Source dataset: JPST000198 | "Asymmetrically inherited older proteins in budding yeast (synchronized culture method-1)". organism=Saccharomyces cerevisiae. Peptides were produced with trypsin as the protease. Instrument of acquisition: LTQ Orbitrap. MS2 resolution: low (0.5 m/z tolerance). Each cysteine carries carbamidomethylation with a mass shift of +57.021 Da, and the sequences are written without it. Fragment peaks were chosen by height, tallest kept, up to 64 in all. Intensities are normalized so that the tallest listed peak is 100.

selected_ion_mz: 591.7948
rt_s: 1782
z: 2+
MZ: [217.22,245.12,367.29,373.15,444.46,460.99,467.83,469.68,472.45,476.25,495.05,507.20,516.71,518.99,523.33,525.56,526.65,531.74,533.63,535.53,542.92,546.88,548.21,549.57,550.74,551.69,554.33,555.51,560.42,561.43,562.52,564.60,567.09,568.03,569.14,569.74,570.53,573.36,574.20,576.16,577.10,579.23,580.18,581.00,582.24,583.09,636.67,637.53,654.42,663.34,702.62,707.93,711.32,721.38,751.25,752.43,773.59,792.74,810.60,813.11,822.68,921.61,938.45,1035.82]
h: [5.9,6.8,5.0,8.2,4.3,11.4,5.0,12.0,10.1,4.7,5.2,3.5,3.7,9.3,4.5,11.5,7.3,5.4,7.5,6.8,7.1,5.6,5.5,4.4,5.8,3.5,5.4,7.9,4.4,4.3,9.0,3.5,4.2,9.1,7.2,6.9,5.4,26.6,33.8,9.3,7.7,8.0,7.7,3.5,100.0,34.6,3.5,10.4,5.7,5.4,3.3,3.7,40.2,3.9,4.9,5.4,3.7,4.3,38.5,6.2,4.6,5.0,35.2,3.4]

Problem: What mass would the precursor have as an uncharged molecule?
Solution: Mass (neutral) 1181.575 Da, computed as (m/z − 1.00728) × 2.

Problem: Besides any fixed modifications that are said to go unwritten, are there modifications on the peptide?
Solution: No, none.

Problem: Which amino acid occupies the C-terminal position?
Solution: It is lysine (K).

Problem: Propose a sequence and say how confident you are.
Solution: IMQVGEGTYGK
Conf.: 99%

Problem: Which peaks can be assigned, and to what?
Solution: 217.22 [a2], 245.12 [b2], 367.29 [y3], 373.15 [b3], 444.46 [a4], 460.99 [y9-H2O²⁺], 469.68 [y9²⁺], 472.45 [b4], 525.56 [y5], 654.42 [y6], 711.32 [y7], 810.60 [y8], 938.45 [y9]

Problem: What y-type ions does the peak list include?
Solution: y3, y5, y6, y7, y8 and y9.

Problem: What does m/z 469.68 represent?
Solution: m/z 469.68 is y9²⁺: the last 9 residues (QVGEGTYGK), charge 2+.

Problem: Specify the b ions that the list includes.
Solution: b2, b3 and b4.

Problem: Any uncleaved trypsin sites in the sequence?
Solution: None were missed.